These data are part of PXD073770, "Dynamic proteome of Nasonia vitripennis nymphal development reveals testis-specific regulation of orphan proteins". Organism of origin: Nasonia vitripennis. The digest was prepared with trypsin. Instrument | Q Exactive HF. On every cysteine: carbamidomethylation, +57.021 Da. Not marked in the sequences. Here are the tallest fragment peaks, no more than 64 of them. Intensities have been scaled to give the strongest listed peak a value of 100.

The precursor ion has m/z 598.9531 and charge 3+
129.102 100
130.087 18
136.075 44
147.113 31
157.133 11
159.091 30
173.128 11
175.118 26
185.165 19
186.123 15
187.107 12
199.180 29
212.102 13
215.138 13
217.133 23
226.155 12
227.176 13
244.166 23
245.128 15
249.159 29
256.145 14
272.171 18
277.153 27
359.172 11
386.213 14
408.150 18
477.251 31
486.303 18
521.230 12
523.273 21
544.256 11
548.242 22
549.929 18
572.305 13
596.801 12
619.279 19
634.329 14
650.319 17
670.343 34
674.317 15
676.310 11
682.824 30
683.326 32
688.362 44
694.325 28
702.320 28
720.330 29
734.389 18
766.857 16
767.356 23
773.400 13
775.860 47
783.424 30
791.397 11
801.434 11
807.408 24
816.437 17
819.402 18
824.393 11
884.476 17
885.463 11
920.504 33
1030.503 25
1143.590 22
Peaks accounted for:
mz,ion
175.118,y1 +R
272.171,y2 +P
386.213,y3 +N
523.273,y4 +H
670.343,y5 +F
783.424,y6 +L
884.476,y7 +T
596.801,y10(2+) +GNH
682.824,y12(2+) +GD
775.860,y13(2+) +W
824.393,y14(2+) +P
549.929,y14(3+)
245.128,b2 +FP
674.317,y12-NH3(2+)
766.857,y13-H2O(2+)
767.356,y13-NH3(2+)
217.133,a2
159.091,immonium W
683.326,y12(2+) 13C
Best hit: FPWGDGNHTLFHNPR
Certainty: 0.99
Other candidates: none in contention
Mods: none
Error: -0.6 ppm
Explained intensity: 31%
Bonds covered: 11 of 14
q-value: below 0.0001
Organism: Nasonia vitripennis
Order not fixed by the main ion series: G4-D5, G6-H8